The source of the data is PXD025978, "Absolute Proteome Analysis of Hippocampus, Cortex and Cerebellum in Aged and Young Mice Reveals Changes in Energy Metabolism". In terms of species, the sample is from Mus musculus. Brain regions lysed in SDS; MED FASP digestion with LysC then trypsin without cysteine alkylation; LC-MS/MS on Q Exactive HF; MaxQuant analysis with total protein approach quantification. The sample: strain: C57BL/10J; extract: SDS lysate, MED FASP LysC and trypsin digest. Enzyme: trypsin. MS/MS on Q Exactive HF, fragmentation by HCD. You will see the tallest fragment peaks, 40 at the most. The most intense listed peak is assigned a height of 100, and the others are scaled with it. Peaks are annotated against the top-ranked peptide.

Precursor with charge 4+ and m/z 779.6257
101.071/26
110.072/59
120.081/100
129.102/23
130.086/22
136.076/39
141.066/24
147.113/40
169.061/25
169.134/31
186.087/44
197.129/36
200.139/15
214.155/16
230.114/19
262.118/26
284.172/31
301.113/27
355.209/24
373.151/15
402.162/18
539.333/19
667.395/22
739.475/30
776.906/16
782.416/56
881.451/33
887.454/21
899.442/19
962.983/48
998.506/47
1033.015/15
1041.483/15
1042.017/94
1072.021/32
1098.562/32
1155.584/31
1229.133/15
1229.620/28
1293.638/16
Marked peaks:
Imm-F: 120.081
y18++: 1042.017
Imm-H: 110.072
y7+: 782.416
y16++: 962.983
y17++: 998.506
b2+: 186.087
y1+: 147.113
Imm-Y: 136.076
y15++: 881.451
y19++: 1098.562
y2+: 284.172
y20++: 1155.584
b3+: 301.113
Imm-Q: 101.071
internal FN: 262.118
b2-NH3+: 169.061
y3+: 355.209
y1-H2O+: 129.102
y6+: 667.395
y1-NH3+: 130.086
internal TQ: 230.114
y5+: 539.333
b4+: 402.162
y22++: 1293.638
y18-H2O++: 1033.015
Proposed peptide: ANDTQEFNLSAYFERATDFIDQALAHK
Match confidence: near certain
PTMs: none | Calculated mass: 3114.4683 Da | Error: +1.7 ppm | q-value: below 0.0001 | Source protein: Dual specificity protein phosphatase 3 (Dusp3, Q9D7X3) | Position in protein: 90-116 | Organism: Mus musculus